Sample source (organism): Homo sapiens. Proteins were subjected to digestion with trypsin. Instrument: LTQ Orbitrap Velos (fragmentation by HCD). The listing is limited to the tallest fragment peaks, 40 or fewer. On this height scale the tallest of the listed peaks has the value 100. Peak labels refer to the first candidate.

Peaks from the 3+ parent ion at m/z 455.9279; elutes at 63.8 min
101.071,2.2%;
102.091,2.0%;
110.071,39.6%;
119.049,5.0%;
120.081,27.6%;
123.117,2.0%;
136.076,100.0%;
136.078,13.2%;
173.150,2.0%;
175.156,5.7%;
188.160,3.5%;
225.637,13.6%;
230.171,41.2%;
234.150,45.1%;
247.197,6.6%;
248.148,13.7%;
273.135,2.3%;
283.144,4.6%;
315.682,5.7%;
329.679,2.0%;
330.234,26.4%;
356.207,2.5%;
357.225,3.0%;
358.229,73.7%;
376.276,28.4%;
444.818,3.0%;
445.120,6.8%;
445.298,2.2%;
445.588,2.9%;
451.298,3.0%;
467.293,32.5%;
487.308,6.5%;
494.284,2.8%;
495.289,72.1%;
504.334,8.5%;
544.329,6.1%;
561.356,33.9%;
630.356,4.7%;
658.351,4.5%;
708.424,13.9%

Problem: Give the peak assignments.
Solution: [(376.276, "y1 +K(tmt)"), (504.334, "y2 +Q"), (561.356, "y3 +G"), (708.424, "y4 +F"), (358.229, "b1 +(tmt)-Q"), (495.289, "b2 +H"), (248.148, "b2++"), (658.351, "b3 +Y"), (329.679, "b3++"), (487.308, "y2-NH3"), (544.329, "y3-NH3"), (330.234, "a1"), (467.293, "a2"), (630.356, "a3"), (101.071, "immonium Q"), (110.071, "immonium H"), (120.081, "immonium F"), (136.076, "immonium Y"), (230.171, "cleaved tag")]

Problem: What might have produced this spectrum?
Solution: (tmt)-QHYFGQK(tmt) (confidence 99%)

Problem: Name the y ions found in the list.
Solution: y1, y2, y3 and y4.

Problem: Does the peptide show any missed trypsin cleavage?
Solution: No missed sites.